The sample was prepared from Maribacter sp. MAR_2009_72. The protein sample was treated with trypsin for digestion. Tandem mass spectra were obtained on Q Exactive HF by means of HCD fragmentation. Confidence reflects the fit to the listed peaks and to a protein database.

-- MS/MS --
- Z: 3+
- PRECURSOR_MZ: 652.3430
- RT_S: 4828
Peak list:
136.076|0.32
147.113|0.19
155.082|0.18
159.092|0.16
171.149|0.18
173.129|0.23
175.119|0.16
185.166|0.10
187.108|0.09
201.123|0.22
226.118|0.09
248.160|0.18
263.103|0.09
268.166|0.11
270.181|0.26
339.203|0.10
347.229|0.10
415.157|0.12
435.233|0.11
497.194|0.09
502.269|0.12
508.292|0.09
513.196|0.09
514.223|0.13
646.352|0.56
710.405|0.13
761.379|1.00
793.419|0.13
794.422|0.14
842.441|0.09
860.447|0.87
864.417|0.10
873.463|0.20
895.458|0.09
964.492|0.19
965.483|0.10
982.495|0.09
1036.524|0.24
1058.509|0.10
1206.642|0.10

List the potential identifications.
VGLLSYFDSIVDGNQVTK - high, 99%

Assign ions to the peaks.
y1 +K (147.113), y2 +T (248.160), y3 +V (347.229), y6 +GNQ (646.352), y7 +D (761.379), y8 +V (860.447), b3 +VGL (270.181), b8 (895.458), b9 +S (982.495), y8-H2O (842.441), LS-CO internal (173.129), LS internal (201.123), FD internal (263.103), DGNQ internal (415.157), SYFD internal (513.196), immonium Y (136.076)